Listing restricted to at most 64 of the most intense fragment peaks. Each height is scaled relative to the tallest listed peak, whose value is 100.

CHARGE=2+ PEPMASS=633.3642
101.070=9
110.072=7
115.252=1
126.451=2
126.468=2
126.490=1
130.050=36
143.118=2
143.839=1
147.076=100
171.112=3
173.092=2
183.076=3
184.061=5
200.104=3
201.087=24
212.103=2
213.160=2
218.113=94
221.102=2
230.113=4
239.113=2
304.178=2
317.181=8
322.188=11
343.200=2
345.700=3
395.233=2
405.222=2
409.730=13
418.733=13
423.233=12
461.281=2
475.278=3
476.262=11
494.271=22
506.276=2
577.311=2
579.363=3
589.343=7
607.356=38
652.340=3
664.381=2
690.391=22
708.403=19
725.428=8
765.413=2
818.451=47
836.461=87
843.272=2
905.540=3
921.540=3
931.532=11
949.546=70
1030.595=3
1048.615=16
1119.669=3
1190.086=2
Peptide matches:
1. ALHTALTQIVAQ 99%
Mods: none
Error: -0.1 ppm
Matched intensity: 93%
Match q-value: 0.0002
Protein match: alanine--glyoxylate transaminase (SMACR_02504, A0A8S8ZFM6)
Location: 323-334
Protein's organism: Sordaria macrospora
Precursor neutral mass: 1264.714 Da
Annotation: 147.076 = y1, 218.113 = y2, 836.461 = b8, 949.546 = b9, 818.451 = b8-H2O, 607.356 = b6, 130.050 = y1-NH3, 201.087 = y2-NH3, 690.391 = b7-H2O, 494.271 = b5, 708.403 = b7, 1048.615 = b10, 409.730 = b8-H2O^2, 418.733 = b8^2, 423.233 = b4, 322.188 = b3, 476.262 = b5-H2O, 931.532 = b9-H2O, 101.070 = imm(Q), 317.181 = y3, 110.072 = imm(H), 589.343 = b6-H2O, 230.113 = int. TQ, 345.700 = b7-H2O^2, 200.104 = y2-H2O, 475.278 = b9^2, 171.112 = int. VA, 1030.595 = b10-H2O, 579.363 = a6, 343.200 = int. LTQ, 239.113 = int. HT, 143.118 = int. VA-CO, 304.178 = b6^2, 213.160 = int. IV, 212.103 = int. TQ-H2O, 405.222 = b4-H2O, 173.092 = int. TA, 221.102 = int. HT-H2O

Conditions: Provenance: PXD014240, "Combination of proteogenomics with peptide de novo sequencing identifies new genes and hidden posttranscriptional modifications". The analysed material came from Sordaria macrospora. The sample: strain: R19027 (wild type); genotype: wild type; genome: PRJNA391581; material: mycelium; time: 7 days; medium: BMM liquid medium; method: trypsin digestion, pH 8. Cleaved with trypsin.